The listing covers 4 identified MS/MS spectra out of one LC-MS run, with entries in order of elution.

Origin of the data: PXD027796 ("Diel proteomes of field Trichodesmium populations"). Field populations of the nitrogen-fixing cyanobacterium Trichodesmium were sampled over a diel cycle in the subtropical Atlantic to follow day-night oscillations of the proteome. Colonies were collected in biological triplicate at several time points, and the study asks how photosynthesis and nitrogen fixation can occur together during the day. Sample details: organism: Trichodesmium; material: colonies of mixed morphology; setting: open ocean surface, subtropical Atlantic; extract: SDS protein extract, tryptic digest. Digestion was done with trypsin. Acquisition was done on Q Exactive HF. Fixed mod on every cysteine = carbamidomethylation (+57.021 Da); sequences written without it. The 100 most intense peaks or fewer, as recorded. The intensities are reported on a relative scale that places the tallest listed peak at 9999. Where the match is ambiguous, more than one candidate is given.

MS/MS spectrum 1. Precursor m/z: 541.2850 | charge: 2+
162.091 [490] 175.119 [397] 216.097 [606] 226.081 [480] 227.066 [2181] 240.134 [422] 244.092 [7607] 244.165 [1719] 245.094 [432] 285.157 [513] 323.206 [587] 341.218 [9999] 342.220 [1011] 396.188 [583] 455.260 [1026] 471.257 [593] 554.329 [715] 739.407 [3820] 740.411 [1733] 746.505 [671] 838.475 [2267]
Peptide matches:
* DQVGQVNPPK [0.99]
Modified residues: none
Explained intensity: 92%
Stretches of unproven order: D1-Q2, G4-Q5, P9-K10
Assignments: 216.097: a2+; 226.081: b2-H2O+; 227.066: b2-NH3+; 244.092: b2+; 244.165: y2+; 245.094: b2+ isotope; 285.157: int QVG; 323.206: y3-H2O+; 341.218: y3+; 342.220: y3+ isotope; 455.260: y4+; 554.329: y5+; 739.407: y7+; 740.411: y7+ isotope; 838.475: y8+

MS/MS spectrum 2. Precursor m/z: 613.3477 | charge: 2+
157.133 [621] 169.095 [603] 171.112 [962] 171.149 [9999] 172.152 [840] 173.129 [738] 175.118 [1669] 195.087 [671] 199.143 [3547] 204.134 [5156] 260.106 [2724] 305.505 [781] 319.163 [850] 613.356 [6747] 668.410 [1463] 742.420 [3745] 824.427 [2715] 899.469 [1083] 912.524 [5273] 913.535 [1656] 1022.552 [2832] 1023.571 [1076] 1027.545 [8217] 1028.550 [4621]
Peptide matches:
* VVDGLGRPIDGK [0.90]
Modified residues: none
Explained intensity: 70%
Stretches of unproven order: G4-L5, G6-I9, G11-K12
Assignments: 171.112: int GL; 171.149: a2+; 172.152: a2+ isotope; 199.143: b2+; 204.134: y2+; 319.163: y3+; 742.420: y7+; 912.524: y9+; 913.535: y9+ isotope; 1022.552: b10+; 1027.545: y10+; 1028.550: y10+ isotope

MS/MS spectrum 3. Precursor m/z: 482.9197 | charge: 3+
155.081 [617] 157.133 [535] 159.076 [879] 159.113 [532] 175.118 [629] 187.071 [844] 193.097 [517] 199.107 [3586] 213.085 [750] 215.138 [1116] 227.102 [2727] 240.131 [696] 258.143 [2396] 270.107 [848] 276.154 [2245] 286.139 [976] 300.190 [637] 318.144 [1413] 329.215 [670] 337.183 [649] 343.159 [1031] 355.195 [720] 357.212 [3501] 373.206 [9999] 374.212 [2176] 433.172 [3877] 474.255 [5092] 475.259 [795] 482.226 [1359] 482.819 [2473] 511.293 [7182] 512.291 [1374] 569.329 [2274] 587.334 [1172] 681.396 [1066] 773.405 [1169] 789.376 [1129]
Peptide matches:
* KIDPGYDALTPEK [0.99]
Modified residues: none
Explained intensity: 82%
Stretches of unproven order: K1-D3, P4-G5, E12-K13
Assignments: 155.081: int PG; 159.076: int DA-CO; 187.071: int DA; 199.107: int TP; 213.085: int DP; 215.138: int LT; 227.102: int PE; 258.143: y2-H2O+; 270.107: int DPG; 276.154: y2+; 318.144: int PGY; 329.215: a3+; 355.195: y3-H2O+; 357.212: b3+; 373.206: y3+; 374.212: y3+ isotope; 433.172: int DPGY; 474.255: y4+; 475.259: y4+ isotope; 511.293: b5+; 569.329: y5-H2O+; 587.334: y5+; 773.405: y7+; 789.376: b7+

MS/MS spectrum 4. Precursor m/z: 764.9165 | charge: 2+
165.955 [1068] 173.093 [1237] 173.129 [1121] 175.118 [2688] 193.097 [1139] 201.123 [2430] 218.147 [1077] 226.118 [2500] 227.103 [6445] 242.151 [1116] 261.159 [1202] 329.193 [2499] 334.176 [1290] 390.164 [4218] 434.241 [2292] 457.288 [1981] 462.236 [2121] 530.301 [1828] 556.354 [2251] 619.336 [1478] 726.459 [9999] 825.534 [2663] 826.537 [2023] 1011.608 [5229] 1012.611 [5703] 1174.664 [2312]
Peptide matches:
* GAPEYWVAVVKPGR [0.99]
Modified residues: none
Explained intensity: 72%
Stretches of unproven order: G1-P3, A8-V9, P12-G13
Assignments: 175.118: y1+; 226.118: b3+; 227.103: int PE; 329.193: y3+; 390.164: int PEY; 457.288: y4+; 556.354: y5+; 726.459: y7+; 825.534: y8+; 826.537: y8+ isotope; 1011.608: y9+; 1012.611: y9+ isotope; 1174.664: y10+